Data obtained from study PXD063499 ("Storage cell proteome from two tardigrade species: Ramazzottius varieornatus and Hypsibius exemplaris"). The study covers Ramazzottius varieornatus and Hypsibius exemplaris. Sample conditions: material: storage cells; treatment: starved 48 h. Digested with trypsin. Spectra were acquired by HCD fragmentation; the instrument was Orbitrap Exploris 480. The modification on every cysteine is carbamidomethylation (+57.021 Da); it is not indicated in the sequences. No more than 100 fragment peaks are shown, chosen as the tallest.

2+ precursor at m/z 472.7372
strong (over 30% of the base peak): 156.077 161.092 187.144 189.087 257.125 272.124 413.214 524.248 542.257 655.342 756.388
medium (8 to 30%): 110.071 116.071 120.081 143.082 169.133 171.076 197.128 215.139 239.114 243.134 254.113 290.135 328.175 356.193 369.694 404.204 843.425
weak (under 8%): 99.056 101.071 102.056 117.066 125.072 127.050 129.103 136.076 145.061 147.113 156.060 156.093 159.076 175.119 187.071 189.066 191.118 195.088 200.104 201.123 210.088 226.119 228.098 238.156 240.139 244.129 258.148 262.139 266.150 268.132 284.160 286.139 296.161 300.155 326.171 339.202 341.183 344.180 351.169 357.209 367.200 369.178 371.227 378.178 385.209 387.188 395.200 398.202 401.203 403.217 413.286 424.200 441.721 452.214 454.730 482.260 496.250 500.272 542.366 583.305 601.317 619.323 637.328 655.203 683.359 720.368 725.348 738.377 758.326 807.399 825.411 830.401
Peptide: TSTLEGVTH (99%)
Monoisotopic mass: 943.4611 Da | Precursor mass error: -1.3 ppm | Protein match: SAHS8 (RvY_02430-1, A0A1D1UJQ1) | Protein positions: 157-165 | Protein's organism: Ramazzottius varieornatus | Precursor neutral mass: 943.460 Da | Specificity: one end was not made by the enzyme
Fragment annotation:
m/z 102.056: imm(E)
m/z 110.071: imm(H)
m/z 156.077: y1
m/z 159.076: int EG-CO
m/z 161.092: a2
m/z 171.076: b2-H2O
m/z 187.071: int EG
m/z 187.144: int TL-CO
m/z 189.087: b2
m/z 197.128: int TL-H2O
m/z 201.123: int VT
m/z 215.139: int TL
m/z 239.114: y2-H2O
m/z 243.134: int LE
m/z 257.125: y2
m/z 262.139: a3
m/z 272.124: b3-H2O
m/z 286.139: int EGV
m/z 290.135: b3
m/z 300.155: int LEG
m/z 326.171: int TLE-H2O
m/z 328.175: y6++
m/z 344.180: int TLE
m/z 356.193: y3
m/z 369.694: y7-H2O++
m/z 385.209: b4-H2O
m/z 387.188: int EGVT
m/z 395.200: y4-H2O
m/z 401.203: int TLEG
m/z 403.217: b4
m/z 413.214: y4
m/z 524.248: y5-H2O
m/z 542.257: y5
m/z 637.328: y6-H2O
m/z 655.342: y6
m/z 738.377: y7-H2O
m/z 756.388: y7
m/z 825.411: y8-H2O
m/z 843.425: y8